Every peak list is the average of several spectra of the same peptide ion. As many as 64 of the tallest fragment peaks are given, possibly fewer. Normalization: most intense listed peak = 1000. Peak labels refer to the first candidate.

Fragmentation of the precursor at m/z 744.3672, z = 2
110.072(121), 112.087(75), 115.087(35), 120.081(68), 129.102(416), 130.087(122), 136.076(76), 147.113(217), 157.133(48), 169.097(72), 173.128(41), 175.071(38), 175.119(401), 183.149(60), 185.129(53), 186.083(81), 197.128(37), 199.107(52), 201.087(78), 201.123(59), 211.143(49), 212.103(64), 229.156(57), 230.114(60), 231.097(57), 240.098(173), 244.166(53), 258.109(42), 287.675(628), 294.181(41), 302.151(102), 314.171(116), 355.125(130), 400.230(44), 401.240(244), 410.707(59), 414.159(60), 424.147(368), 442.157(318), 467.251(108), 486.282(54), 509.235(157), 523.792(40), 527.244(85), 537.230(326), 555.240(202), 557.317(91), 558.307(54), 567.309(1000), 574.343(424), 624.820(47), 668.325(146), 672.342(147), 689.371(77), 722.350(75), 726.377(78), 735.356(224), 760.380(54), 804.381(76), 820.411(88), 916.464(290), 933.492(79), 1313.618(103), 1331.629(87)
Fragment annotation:
y1 +R: 175.119
y5: 574.343
y6 +D: 689.371
y7 +M: 820.411
y7++: 410.707
y8 +I: 933.492
y8++: 467.251
y9++ +I: 523.792
y10++ +S: 567.309
y11++ +D: 624.820
b2 +E[Glu->pyro-Glu]Q: 240.098
b3 +D: 355.125
b4 +S: 442.157
b5 +I: 555.240
b6 +I: 668.325
b12: 1313.618
y4-NH3: 486.282
y5-NH3: 557.317
y6-NH3: 672.342
y8-NH3: 916.464
y10-H2O++: 558.307
b4-H2O: 424.147
b5-H2O: 537.230
a2: 212.103
a4: 414.159
a5: 527.244
precursor-H2O++: 735.356
int SI-CO: 173.128
int SI: 201.123
int DAA: 258.109
int AATR: 400.230
immonium R-NH3: 112.087
Candidate peptides:
- E[Glu->pyro-Glu]QDSIIMDAATRR [very high]
Modified residues: cyclisation to pyroglutamate on E1
Calculated monoisotopic mass: 1486.7198 Da
Order taken from the database: E1-Q2, A9-R12

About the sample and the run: Source organism: Escherichia coli. The peptide ions were fragmented by HCD.